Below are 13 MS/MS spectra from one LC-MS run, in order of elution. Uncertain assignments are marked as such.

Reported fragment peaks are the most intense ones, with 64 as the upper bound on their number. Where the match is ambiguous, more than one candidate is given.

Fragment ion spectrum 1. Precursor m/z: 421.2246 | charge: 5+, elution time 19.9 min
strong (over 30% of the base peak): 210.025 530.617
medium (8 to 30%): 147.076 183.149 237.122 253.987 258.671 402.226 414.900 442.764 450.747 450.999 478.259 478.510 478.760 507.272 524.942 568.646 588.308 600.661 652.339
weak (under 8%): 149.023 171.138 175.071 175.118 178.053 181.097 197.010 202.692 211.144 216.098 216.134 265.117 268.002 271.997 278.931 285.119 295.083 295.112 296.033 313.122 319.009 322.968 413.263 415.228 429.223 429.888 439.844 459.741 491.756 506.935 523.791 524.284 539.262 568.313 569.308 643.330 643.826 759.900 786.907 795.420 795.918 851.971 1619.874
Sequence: unassigned

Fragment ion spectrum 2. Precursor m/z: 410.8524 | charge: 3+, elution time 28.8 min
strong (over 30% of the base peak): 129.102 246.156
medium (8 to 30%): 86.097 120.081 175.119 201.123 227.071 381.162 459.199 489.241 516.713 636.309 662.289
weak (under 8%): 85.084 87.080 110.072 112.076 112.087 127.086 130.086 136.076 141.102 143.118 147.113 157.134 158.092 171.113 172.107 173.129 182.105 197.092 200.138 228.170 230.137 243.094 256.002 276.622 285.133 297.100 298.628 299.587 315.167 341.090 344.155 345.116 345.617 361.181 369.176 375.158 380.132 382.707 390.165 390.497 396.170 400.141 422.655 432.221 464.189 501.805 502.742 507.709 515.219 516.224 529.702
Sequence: unidentified

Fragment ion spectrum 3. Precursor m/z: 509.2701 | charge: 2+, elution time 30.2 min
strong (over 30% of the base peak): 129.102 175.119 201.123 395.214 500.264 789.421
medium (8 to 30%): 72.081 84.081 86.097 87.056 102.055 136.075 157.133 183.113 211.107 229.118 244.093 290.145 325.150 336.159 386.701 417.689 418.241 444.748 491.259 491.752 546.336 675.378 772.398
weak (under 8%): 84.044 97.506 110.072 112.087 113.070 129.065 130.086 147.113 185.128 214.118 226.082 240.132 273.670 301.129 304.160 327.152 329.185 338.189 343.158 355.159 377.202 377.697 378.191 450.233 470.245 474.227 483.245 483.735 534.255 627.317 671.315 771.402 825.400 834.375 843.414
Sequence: DGK(+42.01)EKKDR
Certainty: favoured, 65%
Other contenders: (+42.01)-DGKEKKDR - outside chance, 5%
Positional isomers that this scan does not fully resolve.
Assigned peaks (best match): 175.12: y1, 290.15: y2, 418.24: y3, 546.34: y4, 273.67: y4++, 675.38: y5, 338.19: y5++, 343.16: b3, 843.41: b7, 329.19: y5-H2O++, 325.15: b3-H2O, 825.40: b7-H2O, 500.26: precursor-H2O++, 84.04: immonium E-H2O, 84.08: immonium K-NH3, 102.06: immonium E, 112.09: immonium R-NH3

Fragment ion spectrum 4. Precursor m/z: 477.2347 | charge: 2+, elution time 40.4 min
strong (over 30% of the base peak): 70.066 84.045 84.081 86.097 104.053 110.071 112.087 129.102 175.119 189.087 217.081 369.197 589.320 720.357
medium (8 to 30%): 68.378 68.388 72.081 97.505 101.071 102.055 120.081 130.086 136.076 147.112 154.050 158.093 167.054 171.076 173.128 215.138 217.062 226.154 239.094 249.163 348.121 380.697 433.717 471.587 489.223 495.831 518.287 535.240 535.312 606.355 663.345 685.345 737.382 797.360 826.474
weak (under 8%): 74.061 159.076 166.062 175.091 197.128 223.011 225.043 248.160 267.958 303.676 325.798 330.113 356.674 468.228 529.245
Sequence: SEMAGFRR
Certainty: probable, 85%
Precursor mass error: -0.0 ppm | Intensity explained: 47% | Backbone bonds with an ion: 5 of 7 | Residues whose order the peaks leave open: G5-R7
Assigned peaks: 175.12: y1, 535.31: y4, 303.68: y5++, 737.38: y6, 369.20: y6++, 433.72: y7++, 217.08: b2, 348.12: b3, 158.09: y1-NH3, 518.29: y4-NH3, 589.32: y5-NH3, 720.36: y6-NH3, 330.11: b3-H2O, 189.09: a2, 468.23: precursor-H2O++, 84.05: immonium E-H2O, 102.06: immonium E, 104.05: immonium M, 112.09: immonium R-NH3, 120.08: immonium F

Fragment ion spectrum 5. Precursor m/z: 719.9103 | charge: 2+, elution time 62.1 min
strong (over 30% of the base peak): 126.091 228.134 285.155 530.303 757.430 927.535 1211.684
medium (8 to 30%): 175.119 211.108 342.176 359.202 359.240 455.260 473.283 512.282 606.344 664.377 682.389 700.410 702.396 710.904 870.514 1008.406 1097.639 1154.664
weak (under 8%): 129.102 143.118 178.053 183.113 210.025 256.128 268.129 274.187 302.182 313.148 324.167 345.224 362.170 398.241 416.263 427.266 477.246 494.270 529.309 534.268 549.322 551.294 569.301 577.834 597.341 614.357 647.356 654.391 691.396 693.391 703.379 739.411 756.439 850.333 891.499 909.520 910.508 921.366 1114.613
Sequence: none found

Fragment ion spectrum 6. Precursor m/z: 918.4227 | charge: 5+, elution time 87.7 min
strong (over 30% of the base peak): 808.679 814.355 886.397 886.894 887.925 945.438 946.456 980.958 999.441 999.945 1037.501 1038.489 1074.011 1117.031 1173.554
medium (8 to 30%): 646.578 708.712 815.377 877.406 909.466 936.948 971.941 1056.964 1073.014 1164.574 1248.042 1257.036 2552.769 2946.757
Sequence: no peptide assigned

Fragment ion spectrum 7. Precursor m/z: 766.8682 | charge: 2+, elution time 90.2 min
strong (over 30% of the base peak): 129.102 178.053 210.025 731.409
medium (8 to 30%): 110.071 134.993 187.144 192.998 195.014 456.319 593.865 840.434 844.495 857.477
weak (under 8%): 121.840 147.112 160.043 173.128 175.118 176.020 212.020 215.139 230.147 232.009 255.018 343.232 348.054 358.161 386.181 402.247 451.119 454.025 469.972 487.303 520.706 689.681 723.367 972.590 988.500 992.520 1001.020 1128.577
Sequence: none found

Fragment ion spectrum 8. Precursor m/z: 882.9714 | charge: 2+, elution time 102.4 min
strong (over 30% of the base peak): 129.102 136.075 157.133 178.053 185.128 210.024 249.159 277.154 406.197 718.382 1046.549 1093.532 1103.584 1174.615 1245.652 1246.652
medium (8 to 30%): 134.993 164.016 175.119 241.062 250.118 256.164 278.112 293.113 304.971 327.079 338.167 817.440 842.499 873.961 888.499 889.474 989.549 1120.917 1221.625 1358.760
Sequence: IYELAAGGTAVGTGLNTR picked at isotope +1
Certainty: probable, 90%
Intensity explained: 65% | Backbone bonds with an ion: 11 of 17 | Residues whose order the peaks leave open: I1-Y2, A6-G7, T13-T17
Assigned peaks: 175.12: y1, 817.44: y8, 888.50: y9, 989.55: y10, 1174.62: y13, 1245.65: y14, 1358.76: y15, 277.15: b2, 406.20: b3, 718.38: b7, 1046.55: b11, 1103.58: b12, 249.16: a2, 873.96: precursor-NH3++, 157.13: internal LA-CO, 185.13: internal LA, 256.16: internal LAA, 293.11: internal YE, 136.08: immonium Y, 1246.65: y14 isotope

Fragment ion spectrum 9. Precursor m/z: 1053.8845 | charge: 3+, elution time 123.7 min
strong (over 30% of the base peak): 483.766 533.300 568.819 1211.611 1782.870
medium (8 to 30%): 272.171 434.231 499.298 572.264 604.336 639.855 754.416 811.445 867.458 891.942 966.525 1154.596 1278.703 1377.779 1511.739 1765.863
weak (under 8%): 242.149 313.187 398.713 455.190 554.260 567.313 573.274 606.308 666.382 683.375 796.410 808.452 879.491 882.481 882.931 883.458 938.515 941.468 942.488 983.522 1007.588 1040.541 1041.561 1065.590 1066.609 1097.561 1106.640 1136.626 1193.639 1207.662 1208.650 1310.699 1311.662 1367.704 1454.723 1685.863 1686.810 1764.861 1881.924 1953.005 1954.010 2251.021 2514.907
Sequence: no confident match

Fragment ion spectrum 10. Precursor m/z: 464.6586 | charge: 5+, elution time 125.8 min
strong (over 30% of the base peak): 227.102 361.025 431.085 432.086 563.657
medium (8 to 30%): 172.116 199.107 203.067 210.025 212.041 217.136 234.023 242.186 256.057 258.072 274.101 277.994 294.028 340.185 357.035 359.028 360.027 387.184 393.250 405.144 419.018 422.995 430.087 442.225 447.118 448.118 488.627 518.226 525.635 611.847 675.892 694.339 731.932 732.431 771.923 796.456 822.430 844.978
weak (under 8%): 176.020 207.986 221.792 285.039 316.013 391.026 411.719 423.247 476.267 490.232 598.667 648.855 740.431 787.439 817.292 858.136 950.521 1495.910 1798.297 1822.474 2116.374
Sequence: MISDAIPELKASIKKGEDFVK
Certainty: probable, 90%
Precursor mass error: +0.5 ppm | Intensity explained: 23% | Backbone bonds with an ion: 8 of 20 | Source protein: Malate dehydrogenase, mitochondrial (MDH2, P40926) | Residues: 315-335 | Protein's organism: Homo sapiens | Residues whose order the peaks leave open: M1-A5, L9-I13, G16-D18, F19-K21
Assigned peaks: 393.25: y3, 694.34: y6, 822.43: y7, 411.72: y7++, 950.52: y8, 731.93: y13++, 796.46: y14++, 844.98: y15++, 563.66: y15+++, 518.23: b5, 787.44: y14-H2O++, 217.14: a2, 490.23: a5, 732.43: y13++ isotope

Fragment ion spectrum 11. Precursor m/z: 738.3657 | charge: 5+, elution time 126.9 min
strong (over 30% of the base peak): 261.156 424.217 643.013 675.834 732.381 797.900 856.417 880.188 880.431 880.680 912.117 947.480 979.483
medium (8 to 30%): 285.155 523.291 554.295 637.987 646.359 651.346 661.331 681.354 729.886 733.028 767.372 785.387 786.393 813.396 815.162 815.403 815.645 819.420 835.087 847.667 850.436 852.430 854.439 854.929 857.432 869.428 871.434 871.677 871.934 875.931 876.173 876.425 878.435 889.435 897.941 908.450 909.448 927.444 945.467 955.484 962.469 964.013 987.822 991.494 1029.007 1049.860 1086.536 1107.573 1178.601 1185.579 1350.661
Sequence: AVNEQGKEVTEFGNKYWLMLNEKEAQQVYGGK
Certainty: secure, 99%
Precursor mass error: -3.2 ppm | Intensity explained: 41% | Backbone bonds with an ion: 19 of 31 | Source protein: Prostaglandin E synthase 2 (PTGES2, Q9H7Z7) | Residues: 194-225 | Protein's organism: Homo sapiens | Residues whose order the peaks leave open: A1-N3, E4-K7, T10-E11, G13-K15, N21-E22, A25-Q26, G30-K32
Assigned peaks: 261.16: y3, 424.22: y4, 523.29: y5, 651.35: y6, 850.44: y8, 979.48: y9, 1107.57: y10, 554.30: y10++, 1350.66: y12, 675.83: y12++, 732.38: y13++, 797.90: y14++, 854.44: y15++, 947.48: y16++, 1029.01: y17++, 1178.60: y20++, 835.09: y21+++, 987.82: y25+++, 285.16: b3, 856.42: b8, 955.48: b9, 1185.58: b11, 897.94: b16++, 962.47: y9-NH3, 889.44: b16-NH3++

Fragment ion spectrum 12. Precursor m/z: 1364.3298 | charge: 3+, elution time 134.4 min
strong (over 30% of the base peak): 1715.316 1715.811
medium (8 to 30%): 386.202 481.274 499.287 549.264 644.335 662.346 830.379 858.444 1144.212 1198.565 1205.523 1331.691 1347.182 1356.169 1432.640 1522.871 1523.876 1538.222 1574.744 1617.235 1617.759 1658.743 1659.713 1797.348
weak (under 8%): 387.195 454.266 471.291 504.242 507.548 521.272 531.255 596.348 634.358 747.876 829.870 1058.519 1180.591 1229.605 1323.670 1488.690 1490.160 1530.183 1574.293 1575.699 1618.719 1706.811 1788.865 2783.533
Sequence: ALSGGLYPVSAVLC(+57.02)DDDIMLTIKPGEHGSTYGGNPLGC(+57.02)R
Certainty: uncertain, 60%
Assigned peaks: 387.20: y7++, 830.38: y8, 1658.74: y16, 829.87: y16++, 1488.69: y27++, 1538.22: y28++, 1617.24: y30++, 1715.32: y32++, 386.20: b5, 499.29: b6, 662.35: b7, 1706.81: y32-NH3++, 481.27: b6-H2O, 644.34: b7-H2O, 1715.81: b17-H2O, 471.29: a6, 634.36: a7, 454.27: internal PVSAV

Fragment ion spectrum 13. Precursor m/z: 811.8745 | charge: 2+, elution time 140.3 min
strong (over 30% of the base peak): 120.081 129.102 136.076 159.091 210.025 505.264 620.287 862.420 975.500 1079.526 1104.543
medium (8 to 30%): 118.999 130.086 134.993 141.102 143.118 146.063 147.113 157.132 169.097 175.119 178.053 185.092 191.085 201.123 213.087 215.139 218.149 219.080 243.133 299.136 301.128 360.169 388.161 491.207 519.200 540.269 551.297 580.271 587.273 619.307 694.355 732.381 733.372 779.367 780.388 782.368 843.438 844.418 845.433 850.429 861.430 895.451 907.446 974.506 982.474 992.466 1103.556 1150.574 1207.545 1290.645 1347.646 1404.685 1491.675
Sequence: no reliable match

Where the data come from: Species in the dataset: Homo sapiens and Mus musculus. Digest: trypsin. Measured on Q Exactive.